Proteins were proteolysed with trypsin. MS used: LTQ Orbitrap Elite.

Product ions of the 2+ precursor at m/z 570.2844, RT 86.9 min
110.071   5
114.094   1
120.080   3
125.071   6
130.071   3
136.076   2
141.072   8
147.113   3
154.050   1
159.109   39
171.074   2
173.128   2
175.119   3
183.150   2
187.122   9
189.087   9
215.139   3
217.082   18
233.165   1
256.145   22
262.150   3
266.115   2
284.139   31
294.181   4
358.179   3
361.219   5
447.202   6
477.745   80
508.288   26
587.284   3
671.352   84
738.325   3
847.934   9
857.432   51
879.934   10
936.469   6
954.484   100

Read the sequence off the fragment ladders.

Precursor m/z 570.2844, charge 2+, neutral mass 1138.554 Da.

y series, read from the C-terminus, beginning at water plus a proton (19.018):
y1 175.119: +156.101 = R
y2 262.150: +87.031 = S
y3 361.219: +99.069 = V
y4 508.288: +147.069 = F
y5 671.352: +163.064 = Y
y6 857.432: +186.080 = W
y7 954.484: +97.052 = P
Intact peptide (MH+) less the final y ion: 185.08 = a gap (could be A + N, or G + Q, in either order)

The steps fix [185.08 Da]PWYFVSR, where a mass stands for residues that they leave open.

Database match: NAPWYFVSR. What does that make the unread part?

NA accounts for the 185.08 gap (calc. 185.080).
Whole peptide: calculated 1138.556 Da, measured 1138.554.

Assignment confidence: very strong, 99%
Explained peaks: 120.08 [imm. F], 136.08 [imm. Y], 175.12 [y_1], 256.15 [PW-CO internal], 262.15 [y_2], 266.12 [b_3-NH3], 284.14 [PW internal], 361.22 [y_3], 447.20 [PWY internal], 477.75 [y_7 2+], 508.29 [y_4], 671.35 [y_5], 857.43 [y_6], 936.47 [y_7-H2O], 954.48 [y_7]